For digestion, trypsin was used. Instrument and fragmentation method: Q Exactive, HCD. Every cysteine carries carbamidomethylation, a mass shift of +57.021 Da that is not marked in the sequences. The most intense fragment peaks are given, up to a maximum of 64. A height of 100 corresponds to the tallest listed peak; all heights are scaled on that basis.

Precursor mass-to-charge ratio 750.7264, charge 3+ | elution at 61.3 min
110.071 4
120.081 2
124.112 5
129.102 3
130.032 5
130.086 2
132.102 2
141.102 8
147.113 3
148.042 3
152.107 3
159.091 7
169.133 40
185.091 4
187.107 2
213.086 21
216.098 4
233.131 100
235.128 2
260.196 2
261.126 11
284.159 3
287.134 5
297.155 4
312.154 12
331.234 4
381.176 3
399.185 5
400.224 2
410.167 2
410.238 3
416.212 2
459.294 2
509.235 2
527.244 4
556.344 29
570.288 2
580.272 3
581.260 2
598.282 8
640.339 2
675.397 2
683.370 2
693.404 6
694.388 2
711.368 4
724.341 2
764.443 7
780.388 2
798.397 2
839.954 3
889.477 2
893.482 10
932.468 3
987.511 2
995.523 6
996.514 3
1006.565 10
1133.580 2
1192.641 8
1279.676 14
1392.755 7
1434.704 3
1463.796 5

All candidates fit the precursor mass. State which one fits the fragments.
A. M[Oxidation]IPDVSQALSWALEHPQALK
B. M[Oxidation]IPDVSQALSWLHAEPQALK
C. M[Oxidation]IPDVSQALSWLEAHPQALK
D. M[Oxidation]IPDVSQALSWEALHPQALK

C
Matched b and y ions stand at 16 for A, 16 for B, 18 for C and 16 for D.

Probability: 0.99
Labelled peaks: 110.071 [immonium H], 129.102 [y1-H2O], 130.086 [y1-NH3], 147.113 [y1], 159.091 [immonium W], 185.091 [internal PD-CO], 187.107 [internal VS], 213.086 [internal PD], 216.098 [internal SQ], 233.131 [a2], 260.196 [y2], 261.126 [b2], 287.134 [internal SQA], 297.155 [internal PQA], 312.154 [internal PDV], 331.234 [y3], 399.185 [internal PDVS], 410.238 [internal PQAL], 459.294 [y4], 527.244 [internal PDVSQ], 556.344 [y5], 598.282 [internal PDVSQA], 640.339 [y11²⁺], 693.404 [y6], 764.443 [y7], 839.954 [y15²⁺], 889.477 [y16²⁺], 893.482 [y8], 995.523 [y18²⁺], 1006.565 [y9], 1192.641 [y10], 1279.676 [y11], 1392.755 [y12], 1463.796 [y13]